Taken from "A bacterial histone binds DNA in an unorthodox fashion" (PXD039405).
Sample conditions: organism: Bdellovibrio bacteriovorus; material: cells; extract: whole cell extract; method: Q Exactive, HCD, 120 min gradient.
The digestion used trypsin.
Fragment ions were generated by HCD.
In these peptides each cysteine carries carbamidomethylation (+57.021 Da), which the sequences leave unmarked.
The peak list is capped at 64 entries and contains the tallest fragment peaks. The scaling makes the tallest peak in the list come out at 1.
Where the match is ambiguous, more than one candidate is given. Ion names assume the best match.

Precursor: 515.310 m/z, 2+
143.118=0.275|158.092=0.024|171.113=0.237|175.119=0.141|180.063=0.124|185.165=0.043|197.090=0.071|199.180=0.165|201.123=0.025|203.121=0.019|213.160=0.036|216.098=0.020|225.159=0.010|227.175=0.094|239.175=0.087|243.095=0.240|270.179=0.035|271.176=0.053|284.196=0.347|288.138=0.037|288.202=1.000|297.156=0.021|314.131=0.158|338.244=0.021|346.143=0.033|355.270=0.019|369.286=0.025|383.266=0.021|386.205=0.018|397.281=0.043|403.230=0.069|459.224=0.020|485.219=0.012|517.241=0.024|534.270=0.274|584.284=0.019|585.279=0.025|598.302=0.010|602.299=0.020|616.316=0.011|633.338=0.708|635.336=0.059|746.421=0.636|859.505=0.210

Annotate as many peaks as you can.
ion	m/z
y(1)	175.119
y(2)	288.202
y(3)	403.230
y(4)	534.270
y(5)	633.338
y(6)	746.421
y(7)	859.505
b(2)	171.113
b(3)	284.196
b(4)	397.281
y(1)-NH3	158.092
y(2)-NH3	271.176
y(3)-NH3	386.205
y(4)-NH3	517.241
y(5)-NH3	616.316
a(2)	143.118
a(4)	369.286
internal-LV-CO	185.165
internal-LL-CO	199.180
internal-LV	213.160
internal-LL	227.175
internal-VMD	346.143
internal-LVMD	459.224

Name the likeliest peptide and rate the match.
{"GLLLVMDIR": 0.99}

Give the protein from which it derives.
Probable GTP-binding protein EngB (engB, Q6MPP2, Bdellovibrio bacteriovorus), residues 115 to 123.

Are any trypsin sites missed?
There are none.

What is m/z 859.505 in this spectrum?
m/z 859.505 is labelled y(7), which refers to the last 7 residues (LLVMDIR), charge 1+.